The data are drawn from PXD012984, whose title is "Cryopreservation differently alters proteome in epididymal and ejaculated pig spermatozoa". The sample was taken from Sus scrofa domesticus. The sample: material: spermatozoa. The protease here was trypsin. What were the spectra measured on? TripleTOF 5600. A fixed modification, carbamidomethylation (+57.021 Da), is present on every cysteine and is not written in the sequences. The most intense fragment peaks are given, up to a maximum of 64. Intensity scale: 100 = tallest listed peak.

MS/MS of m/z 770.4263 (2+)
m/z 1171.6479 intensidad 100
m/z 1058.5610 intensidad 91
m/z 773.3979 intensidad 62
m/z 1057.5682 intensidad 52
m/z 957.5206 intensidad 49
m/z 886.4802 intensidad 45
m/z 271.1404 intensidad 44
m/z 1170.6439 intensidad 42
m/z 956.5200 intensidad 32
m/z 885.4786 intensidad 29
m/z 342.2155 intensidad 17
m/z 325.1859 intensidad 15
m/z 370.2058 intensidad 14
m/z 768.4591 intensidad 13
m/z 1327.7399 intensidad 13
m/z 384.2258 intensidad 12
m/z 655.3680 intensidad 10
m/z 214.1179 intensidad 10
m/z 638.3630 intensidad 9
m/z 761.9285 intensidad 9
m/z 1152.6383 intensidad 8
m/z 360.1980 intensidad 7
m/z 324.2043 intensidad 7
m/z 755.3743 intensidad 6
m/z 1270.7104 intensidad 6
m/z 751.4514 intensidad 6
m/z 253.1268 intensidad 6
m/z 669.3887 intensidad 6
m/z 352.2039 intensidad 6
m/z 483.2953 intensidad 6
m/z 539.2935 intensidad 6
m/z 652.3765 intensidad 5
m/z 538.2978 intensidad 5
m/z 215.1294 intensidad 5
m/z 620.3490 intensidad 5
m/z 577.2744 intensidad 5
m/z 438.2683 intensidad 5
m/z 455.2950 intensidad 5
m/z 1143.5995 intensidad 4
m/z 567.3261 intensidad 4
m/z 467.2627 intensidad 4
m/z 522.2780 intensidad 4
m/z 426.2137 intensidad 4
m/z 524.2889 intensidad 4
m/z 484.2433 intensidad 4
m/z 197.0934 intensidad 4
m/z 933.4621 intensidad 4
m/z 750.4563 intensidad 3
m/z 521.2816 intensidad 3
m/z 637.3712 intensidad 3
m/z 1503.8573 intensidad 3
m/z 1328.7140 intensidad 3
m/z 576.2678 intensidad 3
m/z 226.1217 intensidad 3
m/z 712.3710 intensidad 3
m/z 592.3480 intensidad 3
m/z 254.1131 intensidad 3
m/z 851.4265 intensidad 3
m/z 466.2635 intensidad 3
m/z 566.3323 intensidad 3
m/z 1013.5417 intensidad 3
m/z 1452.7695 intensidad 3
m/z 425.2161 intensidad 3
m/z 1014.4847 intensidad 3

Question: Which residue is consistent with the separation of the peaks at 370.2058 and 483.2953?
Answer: The match is leucine or isoleucine (L/I): gap 113.0895, residue mass 113.0841.

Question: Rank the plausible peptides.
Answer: VNGVLTALPVSEAGGR
Confidence in the match: confident, 99%
Could also be: nothing close

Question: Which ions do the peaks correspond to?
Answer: 197.0934 [b2-NH3] | 214.1179 [b2] | 253.1268 [b3-H2O] | 254.1131 [b3-NH3] | 271.1404 [b3] | 342.2155 [a4] | 352.2039 [b4-H2O] | 360.1980 [y4] | 370.2058 [b4] | 384.2258 [NGVL internal] | 455.2950 [a5] | 466.2635 [b5-NH3] | 483.2953 [b5] | 566.3323 [b6-H2O] | 576.2678 [y6] | 637.3712 [b7-H2O] | 638.3630 [b7-NH3] | 655.3680 [b7] | 712.3710 [y15-NH3++] | 750.4563 [b8-H2O] | 755.3743 [y8-NH3] | 761.9285 [p-NH3++] | 768.4591 [b8] | 885.4786 [y9] | 956.5200 [y10] | 1057.5682 [y11] | 1152.6383 [y12-H2O] | 1170.6439 [y12]

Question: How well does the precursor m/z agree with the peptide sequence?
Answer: From the calculated m/z, 770.4281, an error of -2.3 ppm follows.

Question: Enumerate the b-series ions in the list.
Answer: b2, b3, b4, b5, b7 and b8.